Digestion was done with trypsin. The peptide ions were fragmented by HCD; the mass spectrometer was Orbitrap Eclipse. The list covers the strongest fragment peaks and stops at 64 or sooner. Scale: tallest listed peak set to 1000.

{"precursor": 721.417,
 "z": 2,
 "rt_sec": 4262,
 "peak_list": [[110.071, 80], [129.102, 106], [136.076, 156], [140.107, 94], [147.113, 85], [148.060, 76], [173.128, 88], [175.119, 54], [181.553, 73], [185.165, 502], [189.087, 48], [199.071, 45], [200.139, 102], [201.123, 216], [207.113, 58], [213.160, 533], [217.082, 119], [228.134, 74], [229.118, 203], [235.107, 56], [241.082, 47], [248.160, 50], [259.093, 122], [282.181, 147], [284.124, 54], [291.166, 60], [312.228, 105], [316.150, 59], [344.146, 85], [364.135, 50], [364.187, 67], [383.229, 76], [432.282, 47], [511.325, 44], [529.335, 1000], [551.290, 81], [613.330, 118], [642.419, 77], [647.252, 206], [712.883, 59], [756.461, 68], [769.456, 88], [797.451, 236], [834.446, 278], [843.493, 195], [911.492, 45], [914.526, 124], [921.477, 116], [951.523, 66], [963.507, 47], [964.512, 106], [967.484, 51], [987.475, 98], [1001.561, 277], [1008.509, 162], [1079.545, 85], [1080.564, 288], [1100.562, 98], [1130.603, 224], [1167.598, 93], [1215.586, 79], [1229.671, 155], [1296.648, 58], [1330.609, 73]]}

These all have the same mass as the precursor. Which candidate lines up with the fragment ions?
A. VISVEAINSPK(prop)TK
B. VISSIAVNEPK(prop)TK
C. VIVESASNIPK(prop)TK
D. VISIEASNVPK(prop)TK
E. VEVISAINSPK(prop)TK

Answer: C

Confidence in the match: very likely
Marked peaks: y1-H2O = 129.102 | y1 = 147.113 | a2 = 185.165 | int ES-CO = 189.087 | int ES-H2O = 199.071 | int NI-CO = 200.139 | int VE-CO = 201.123 | b2 = 213.160 | int ES = 217.082 | int NI = 228.134 | int VE = 229.118 | y2 = 248.160 | int PK(prop) = 282.181 | b3 = 312.228 | int VES = 316.150 | int PK(prop)T = 383.229 | y3 = 432.282 | y4-H2O = 511.325 | y4 = 529.335 | y5 = 642.419 | y6 = 756.461 | y7 = 843.493 | y8 = 914.526 | y9 = 1001.561 | y10 = 1130.603 | y11 = 1229.671